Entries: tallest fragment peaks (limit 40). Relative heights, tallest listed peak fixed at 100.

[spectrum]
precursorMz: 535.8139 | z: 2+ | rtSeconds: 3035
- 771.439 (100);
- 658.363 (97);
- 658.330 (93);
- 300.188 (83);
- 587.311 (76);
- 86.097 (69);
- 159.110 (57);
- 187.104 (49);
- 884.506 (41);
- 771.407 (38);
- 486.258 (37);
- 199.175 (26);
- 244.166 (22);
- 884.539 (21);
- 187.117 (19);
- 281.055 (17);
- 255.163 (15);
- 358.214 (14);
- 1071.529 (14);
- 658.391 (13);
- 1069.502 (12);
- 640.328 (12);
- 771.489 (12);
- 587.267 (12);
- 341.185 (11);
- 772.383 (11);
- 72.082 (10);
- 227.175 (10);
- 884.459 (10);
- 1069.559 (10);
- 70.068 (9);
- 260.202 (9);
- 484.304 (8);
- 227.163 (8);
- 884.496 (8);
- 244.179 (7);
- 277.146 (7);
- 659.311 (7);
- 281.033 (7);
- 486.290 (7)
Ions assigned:
y2	244.166
y3	358.214
y5	486.258
y6	587.311
y7	658.363
y8	771.439
y9	884.506
b2	187.104
b3	300.188
b5	484.304
y3-NH3	341.185
y7-H2O	640.328
a2	159.110
II-CO internal	199.175
II internal	227.175
immonium V	72.082
immonium L/I	86.097
Suggested sequence: SVIIATGANPK
Probability correct: 99%
Competing matches: none close
Modified residues: none
Matched intensity: 67%
Bonds covered: 7 of 10
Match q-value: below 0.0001
Source protein: FAD-dependent pyridine nucleotide-disulfide oxidoreductase (Lreu_1071, A5VKF4)
Species: Limosilactobacillus reuteri

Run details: Conditions of this sample: organism: Lactobacillus reuteri; strain: ATCC 23272; material: cell pellet; time: 60 h growth; medium: MRS broth, anaerobic. Enzyme: trypsin. The experiment used TripleTOF 5600 as its mass spectrometer.